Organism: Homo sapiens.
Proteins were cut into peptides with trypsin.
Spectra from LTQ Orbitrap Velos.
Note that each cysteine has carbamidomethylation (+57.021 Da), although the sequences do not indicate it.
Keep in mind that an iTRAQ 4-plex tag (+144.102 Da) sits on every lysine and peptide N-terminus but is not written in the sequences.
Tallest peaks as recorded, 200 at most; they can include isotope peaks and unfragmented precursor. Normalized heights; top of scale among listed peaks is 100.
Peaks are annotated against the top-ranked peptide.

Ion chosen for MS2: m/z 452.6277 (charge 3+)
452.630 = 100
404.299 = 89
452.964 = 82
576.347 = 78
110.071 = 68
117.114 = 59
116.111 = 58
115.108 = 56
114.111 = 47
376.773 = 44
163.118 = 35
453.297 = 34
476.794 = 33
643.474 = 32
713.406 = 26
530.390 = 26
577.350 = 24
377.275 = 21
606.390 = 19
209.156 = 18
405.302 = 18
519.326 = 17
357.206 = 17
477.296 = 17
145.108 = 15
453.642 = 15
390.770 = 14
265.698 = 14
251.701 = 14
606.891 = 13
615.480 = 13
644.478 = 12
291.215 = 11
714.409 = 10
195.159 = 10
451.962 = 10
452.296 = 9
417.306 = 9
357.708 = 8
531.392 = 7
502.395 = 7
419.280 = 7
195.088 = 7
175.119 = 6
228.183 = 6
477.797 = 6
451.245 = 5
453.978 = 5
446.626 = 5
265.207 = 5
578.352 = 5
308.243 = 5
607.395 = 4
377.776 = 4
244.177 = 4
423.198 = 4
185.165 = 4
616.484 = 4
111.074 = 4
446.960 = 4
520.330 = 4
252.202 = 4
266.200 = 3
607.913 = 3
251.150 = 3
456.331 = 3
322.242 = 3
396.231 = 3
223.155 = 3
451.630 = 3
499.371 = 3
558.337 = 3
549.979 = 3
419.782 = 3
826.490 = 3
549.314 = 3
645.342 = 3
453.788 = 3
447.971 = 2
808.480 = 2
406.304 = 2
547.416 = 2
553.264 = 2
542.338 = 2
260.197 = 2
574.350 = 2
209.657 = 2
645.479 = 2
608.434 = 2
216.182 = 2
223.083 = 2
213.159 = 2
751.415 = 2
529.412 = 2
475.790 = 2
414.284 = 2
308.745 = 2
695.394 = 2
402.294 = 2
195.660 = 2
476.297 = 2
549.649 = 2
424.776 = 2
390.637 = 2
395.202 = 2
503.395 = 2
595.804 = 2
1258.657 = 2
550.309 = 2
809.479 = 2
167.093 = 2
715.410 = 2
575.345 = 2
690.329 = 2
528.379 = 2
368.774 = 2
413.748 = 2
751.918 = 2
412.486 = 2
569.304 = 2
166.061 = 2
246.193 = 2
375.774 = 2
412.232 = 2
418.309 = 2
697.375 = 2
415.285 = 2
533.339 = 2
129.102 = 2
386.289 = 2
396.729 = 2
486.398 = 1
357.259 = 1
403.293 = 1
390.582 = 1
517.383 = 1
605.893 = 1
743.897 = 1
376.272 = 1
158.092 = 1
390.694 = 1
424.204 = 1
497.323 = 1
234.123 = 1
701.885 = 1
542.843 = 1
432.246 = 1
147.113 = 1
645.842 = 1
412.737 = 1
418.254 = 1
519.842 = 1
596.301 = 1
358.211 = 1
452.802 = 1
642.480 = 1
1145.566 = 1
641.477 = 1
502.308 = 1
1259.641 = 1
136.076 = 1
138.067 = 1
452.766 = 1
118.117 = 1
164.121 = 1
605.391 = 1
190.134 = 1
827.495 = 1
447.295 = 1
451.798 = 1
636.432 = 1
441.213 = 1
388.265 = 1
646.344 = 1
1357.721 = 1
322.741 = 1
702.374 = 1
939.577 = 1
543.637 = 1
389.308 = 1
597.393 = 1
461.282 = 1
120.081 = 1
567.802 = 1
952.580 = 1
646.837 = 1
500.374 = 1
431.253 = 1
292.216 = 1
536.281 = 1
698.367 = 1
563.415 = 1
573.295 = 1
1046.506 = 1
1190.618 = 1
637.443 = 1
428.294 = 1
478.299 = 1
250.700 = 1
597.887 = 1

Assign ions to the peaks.
291.215 [y1] | 404.299 [y2] | 519.326 [y3] | 576.347 [y4] | 713.406 [y5] | 357.206 [y5++] | 826.490 [y6] | 413.748 [y6++] | 939.577 [y7] | 417.306 [b1] | 209.156 [b1++] | 530.390 [b2] | 265.698 [b2++] | 643.474 [b3] | 322.242 [b3++] | 390.770 [b4++] | 419.280 [b5++] | 952.580 [b6] | 476.794 [b6++] | 533.339 [b7++] | 386.289 [y2-H2O] | 558.337 [y4-H2O] | 695.394 [y5-H2O] | 808.480 [y6-H2O] | 461.282 [y7-H2O++] | 389.308 [a1] | 502.395 [a2] | 615.480 [a3] | 446.626 [parent-H2O+++] | 452.630 [parent+++] | 167.093 [int HG-CO] | 195.088 [int HG] | 223.155 [int LH-CO] | 251.150 [int LH] | 423.198 [int LHGD] | 110.071 [immonium H] | 145.108 [whole tag] | 114.111 [reporter] | 115.108 [reporter] | 116.111 [reporter] | 117.114 [reporter] | 111.074 [immonium H M+1] | 118.117 [reporter M+1] | 209.657 [b1++ M+1] | 266.200 [b2++ M+1] | 292.216 [y1 M+1] | 322.741 [b3++ M+1] | 357.708 [y5++ M+1] | 358.211 [y5++ M+2] | 405.302 [y2 M+1] | 406.304 [y2 M+2] | 418.309 [b1 M+1] | 419.782 [b5++ M+1] | 424.204 [int LHGD M+1] | 446.960 [parent-H2O+++ M+1] | 447.295 [parent-H2O+++ M+2] | 452.964 [parent+++ M+1] | 453.297 [parent+++ M+2] | 477.296 [b6++ M+1] | 477.797 [b6++ M+2] | 478.299 [b6++ M+3] | 503.395 [a2 M+1] | 520.330 [y3 M+1] | 531.392 [b2 M+1] | 577.350 [y4 M+1] | 578.352 [y4 M+2] | 616.484 [a3 M+1] | 644.478 [b3 M+1] | 645.479 [b3 M+2] | 714.409 [y5 M+1] | 715.410 [y5 M+2] | 809.479 [y6-H2O M+1] | 827.495 [y6 M+1]

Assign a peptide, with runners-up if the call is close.
KLLHGDIK
How sure: 99%
Not ruled out: -

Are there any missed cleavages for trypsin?
1, located after K1.